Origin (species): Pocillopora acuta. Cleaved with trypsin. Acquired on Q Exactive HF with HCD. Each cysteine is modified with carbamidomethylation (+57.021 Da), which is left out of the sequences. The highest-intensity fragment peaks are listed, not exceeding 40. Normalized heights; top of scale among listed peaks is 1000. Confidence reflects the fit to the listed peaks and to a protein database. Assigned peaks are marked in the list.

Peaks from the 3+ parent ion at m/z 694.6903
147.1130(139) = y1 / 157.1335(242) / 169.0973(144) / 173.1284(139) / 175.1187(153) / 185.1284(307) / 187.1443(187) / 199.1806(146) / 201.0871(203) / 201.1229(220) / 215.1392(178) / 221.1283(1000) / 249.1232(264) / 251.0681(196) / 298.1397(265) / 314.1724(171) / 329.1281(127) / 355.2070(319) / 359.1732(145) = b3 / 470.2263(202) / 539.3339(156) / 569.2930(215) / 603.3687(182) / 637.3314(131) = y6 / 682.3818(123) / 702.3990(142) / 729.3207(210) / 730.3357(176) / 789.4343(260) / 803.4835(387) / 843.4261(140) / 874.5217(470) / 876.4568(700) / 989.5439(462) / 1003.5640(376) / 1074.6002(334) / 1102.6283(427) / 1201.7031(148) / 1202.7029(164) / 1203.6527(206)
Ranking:
1) NMIILPEMIGSM[Oxidation]VGVYNGK (confidence 35%)
2) NMIILPEM[Oxidation]IGSMVGVYNGK (confidence 25%)
Likely co-fragmented peptide: TFCPAETAVLLSSYALHAK, 3+, precursor 693.69. Ions: 249.1232 [b2], 355.2070 [y3], 539.3339 [y5], 876.4568 [y8], 989.5439 [y9], 1102.6283 [y10]